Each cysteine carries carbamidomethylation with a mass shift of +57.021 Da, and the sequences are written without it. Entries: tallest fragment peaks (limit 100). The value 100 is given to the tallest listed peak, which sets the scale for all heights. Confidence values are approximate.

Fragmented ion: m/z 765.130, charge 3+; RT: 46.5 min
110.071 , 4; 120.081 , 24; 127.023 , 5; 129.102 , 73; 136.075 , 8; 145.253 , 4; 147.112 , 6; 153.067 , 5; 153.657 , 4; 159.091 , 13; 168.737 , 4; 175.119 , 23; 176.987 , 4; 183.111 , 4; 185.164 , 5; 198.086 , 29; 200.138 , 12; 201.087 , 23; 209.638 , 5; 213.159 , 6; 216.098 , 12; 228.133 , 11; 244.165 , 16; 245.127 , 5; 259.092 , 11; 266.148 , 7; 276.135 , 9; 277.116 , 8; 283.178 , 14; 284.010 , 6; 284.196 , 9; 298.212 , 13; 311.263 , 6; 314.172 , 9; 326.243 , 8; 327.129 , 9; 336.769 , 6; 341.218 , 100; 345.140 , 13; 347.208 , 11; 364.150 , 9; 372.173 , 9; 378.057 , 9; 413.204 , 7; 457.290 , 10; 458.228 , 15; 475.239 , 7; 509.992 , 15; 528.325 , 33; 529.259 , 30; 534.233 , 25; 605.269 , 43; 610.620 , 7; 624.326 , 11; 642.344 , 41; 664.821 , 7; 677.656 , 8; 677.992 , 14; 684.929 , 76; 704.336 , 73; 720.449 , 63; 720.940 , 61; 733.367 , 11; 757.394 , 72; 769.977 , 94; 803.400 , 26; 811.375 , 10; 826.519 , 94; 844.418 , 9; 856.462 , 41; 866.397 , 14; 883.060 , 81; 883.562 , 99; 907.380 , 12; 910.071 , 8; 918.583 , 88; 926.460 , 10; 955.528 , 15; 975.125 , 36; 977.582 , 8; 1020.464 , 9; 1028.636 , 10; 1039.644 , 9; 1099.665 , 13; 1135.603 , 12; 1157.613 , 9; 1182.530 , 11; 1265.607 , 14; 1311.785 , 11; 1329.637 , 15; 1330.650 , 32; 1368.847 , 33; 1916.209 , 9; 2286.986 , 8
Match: GSAELALLVAPGKPRPGKPLPPK 99%
Modifications: none
Formula: C106H181N29O27
Monoisotopic mass: 2292.3682 Da
Share of listed intensity explained: 54%
Protein: Zinc finger protein 488 (ZNF488, Q96MN9)
Protein positions: 70-92
Species: Homo sapiens
Order not shown by the fragments: G1-A3, P11-L20
Peak annotations: 129.102 = y1-H2O, 147.112 = y1, 185.164 = int LV-CO, 198.086 = b3-H2O, 201.087 = int AE, 213.159 = int LV, 216.098 = b3, 244.165 = y2, 283.178 = int PGK, 284.196 = int LVA, 298.212 = int LAL, 314.172 = int AEL, 326.243 = int LLV, 327.129 = b4-H2O, 341.218 = y3, 345.140 = b4, 458.228 = b5, 529.259 = b6, 642.344 = b7, 684.929 = y13²⁺, 720.449 = y14²⁺, 769.977 = y15²⁺, 826.519 = y16²⁺, 883.060 = y17²⁺, 883.562 = y17²⁺ M+1, 910.071 = y18-NH3²⁺, 918.583 = y18²⁺, 975.125 = y19²⁺, 1039.644 = y20²⁺, 1368.847 = y13

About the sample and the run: Taxon: Homo sapiens. The method of fragmentation was HCD.